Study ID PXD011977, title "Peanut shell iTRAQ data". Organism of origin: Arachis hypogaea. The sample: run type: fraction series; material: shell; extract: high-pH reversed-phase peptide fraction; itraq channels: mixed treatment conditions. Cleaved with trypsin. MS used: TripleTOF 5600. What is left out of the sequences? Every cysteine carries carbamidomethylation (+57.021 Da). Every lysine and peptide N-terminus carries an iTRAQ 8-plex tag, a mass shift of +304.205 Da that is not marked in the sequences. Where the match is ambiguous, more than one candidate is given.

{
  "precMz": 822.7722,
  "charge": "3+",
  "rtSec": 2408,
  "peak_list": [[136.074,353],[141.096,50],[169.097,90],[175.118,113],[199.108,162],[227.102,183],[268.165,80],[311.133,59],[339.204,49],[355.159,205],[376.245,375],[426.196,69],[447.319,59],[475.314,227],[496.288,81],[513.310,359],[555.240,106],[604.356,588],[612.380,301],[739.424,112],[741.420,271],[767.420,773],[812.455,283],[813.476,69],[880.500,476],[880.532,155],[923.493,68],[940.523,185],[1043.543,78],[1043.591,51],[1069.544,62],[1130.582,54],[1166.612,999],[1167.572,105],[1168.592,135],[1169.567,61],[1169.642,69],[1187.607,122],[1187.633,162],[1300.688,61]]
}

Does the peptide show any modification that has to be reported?
No modification to report.

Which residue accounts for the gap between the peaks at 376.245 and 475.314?
That is a gap of 99.069, so it matches valine (V) (residue mass 99.068).

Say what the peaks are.
y(1) (175.118), y(5) (513.310), y(6) (612.380), y(7) (741.420), y(8) (812.455), y(9) (940.523), y(10) (1069.544), y(11) (1166.612), b(1) (376.245), b(2) (475.314), b(3) (604.356), b(4) (767.420), b(5) (880.500), b(7) (1130.582), b(8) (1187.633), b(9) (1300.688), y(5)-NH3 (496.288), y(9)-NH3 (923.493), a(2) (447.319), a(4) (739.424), internal PA (169.097), internal PE-CO (199.108), internal PE (227.102), internal GIP (268.165), internal PEQ (355.159), internal PEQA (426.196), internal PEQAE (555.240), Y immonium (136.074)

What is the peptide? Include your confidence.
AVEYLYSGIPEQAEVPAVAR - 99%

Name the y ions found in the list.
y1, y5, y6, y7, y8, y9, y10 and y11.